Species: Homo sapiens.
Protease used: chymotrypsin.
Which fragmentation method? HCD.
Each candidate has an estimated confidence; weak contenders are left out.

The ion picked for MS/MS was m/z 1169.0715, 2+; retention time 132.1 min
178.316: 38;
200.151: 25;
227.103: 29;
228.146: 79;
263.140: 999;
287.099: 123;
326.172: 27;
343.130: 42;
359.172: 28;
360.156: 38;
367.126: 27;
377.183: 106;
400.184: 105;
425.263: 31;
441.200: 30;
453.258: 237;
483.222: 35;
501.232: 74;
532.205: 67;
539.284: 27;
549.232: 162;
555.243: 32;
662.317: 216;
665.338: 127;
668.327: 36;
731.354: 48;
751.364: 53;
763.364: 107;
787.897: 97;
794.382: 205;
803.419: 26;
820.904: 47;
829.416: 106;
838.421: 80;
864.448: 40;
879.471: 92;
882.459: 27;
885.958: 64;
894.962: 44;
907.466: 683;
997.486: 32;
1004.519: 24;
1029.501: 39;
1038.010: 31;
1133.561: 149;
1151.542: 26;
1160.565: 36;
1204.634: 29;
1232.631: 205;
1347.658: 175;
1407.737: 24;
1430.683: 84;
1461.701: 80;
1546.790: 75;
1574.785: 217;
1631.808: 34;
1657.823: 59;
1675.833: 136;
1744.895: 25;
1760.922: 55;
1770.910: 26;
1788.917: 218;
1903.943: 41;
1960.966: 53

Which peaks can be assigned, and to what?
- 263.140: y2
- 907.466: b8
- 453.258: b4
- 1788.917: b16
- 1574.785: b14
- 662.317: y6
- 794.382: b7
- 1232.631: b11
- 1347.658: b12
- 549.232: y5
- 1133.561: b10
- 1675.833: b15
- 665.338: b6
- 287.099: int. DGN
- 763.364: y7
- 377.183: y3
- 829.416: b15-18^2
- 400.184: int. LDGN
- 787.897: b14^2
- 879.471: a8
- 1430.683: y13
- 1461.701: b13
- 838.421: b15^2
- 228.146: b2
- 1546.790: a14
- 532.205: y5-17
- 885.958: b16-18^2
- 1657.823: b15-18
- 1760.922: a16
- 1960.966: b18
- 731.354: b13^2
- 894.962: b16^2
- 1903.943: b17
- 1029.501: b19-17^2
- 360.156: y3-17
- 1160.565: p-17^2
- 668.327: int. PEVDNL
- 555.243: int. PEVDN
- 425.263: a4
- 1038.010: b19^2
- 441.200: int. PEVD
- 227.103: int. PE
- 1204.634: a11
- 359.172: y3-18
- 326.172: int. PEV
- 1770.910: b16-18
- 200.151: a2
- 1004.519: b9

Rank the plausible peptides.
RAPQPDELPEVDNLTLDGNPF
Confidence: 0.99